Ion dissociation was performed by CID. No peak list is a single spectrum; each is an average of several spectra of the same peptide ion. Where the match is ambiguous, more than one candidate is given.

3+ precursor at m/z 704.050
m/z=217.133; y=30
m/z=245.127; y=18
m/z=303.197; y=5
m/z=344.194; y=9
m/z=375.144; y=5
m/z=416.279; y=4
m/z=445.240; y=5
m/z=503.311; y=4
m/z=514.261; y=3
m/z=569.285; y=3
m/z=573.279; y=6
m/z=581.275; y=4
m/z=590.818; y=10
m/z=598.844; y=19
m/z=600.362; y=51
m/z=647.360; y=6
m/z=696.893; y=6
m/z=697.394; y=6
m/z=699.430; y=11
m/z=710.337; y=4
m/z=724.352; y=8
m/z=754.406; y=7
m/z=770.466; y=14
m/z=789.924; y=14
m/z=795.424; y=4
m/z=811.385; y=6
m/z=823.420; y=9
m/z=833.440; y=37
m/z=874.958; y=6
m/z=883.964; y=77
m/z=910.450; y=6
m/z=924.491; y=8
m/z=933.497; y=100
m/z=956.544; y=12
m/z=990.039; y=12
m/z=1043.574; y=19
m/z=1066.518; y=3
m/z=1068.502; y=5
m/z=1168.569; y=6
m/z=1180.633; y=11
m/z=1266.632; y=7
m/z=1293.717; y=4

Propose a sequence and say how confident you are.
MIVTSADVLHSWAVPSLGVK, probability 99%

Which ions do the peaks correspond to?
217.133 (a2), 245.127 (b2), 303.197 (y3), 344.194 (b3), 375.144 (internal TSAD), 416.279 (y4), 445.240 (b4), 503.311 (y5), 514.261 (b5-H2O), 590.818 (y11++), 600.362 (y6), 647.360 (y12++), 696.893 (y13++), 697.394 (y13++ 13C), 699.430 (y7), 754.406 (y14++), 770.466 (y8), 789.924 (y15++), 833.440 (y16++), 874.958 (y17-H2O++), 883.964 (y17++), 924.491 (y18-H2O++), 933.497 (y18++), 956.544 (y9), 990.039 (y19++), 1043.574 (y10), 1180.633 (y11), 1293.717 (y12)

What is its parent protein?
Cytochrome c oxidase subunit 2 (COX2, P00412), residues 180 to 199.